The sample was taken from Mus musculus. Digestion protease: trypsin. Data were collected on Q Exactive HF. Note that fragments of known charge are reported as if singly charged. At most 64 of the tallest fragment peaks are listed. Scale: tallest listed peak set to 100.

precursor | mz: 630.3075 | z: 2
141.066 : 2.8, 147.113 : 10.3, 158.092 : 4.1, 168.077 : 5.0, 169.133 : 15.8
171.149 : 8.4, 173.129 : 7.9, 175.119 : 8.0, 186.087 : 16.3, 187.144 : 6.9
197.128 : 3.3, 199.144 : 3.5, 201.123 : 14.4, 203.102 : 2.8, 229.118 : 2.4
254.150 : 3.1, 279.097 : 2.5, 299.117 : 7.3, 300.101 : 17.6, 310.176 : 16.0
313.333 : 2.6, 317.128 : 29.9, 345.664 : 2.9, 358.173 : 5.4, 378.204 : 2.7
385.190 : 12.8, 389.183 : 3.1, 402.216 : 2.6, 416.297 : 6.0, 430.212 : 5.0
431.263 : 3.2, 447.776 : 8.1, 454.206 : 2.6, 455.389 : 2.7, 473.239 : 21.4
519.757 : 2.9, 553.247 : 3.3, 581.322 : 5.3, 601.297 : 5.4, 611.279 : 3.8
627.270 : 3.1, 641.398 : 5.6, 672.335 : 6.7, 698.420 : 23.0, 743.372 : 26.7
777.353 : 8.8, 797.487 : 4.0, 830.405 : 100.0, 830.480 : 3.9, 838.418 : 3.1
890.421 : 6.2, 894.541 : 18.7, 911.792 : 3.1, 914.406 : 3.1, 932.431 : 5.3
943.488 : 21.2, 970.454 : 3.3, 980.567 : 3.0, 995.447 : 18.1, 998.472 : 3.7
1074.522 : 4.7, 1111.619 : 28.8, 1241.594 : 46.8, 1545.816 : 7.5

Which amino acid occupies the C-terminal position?
Lysine, symbol K.

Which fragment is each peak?
147.11 (y1 +K), 310.18 (y2 +Y), 473.24 (y3 +Y), 601.30 (y4 +Q), 672.34 (y5 +A), 743.37 (y6 +A), 830.41 (y7 +S), 943.49 (y8 +I), 1074.52 (y9 +M), 186.09 (b2 +QG), 317.13 (b3 +M), 430.21 (b4 +I), 168.08 (b2-H2O), 299.12 (b3-H2O), 300.10 (b3-NH3), 932.43 (b9-H2O), 158.09 (a2), 402.22 (a4), 173.13 (internal-IS-CO), 201.12 (internal-IS), 358.17 (internal-SAAQ), 389.18 (internal-GMIS)

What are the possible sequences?
QGMISAAQYYK (prob. 0.99)

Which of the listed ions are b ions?
b2, b3 and b4.

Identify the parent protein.
E3 ubiquitin-protein ligase ZNF598 (Znf598, Q80YR4), residues 791 to 801.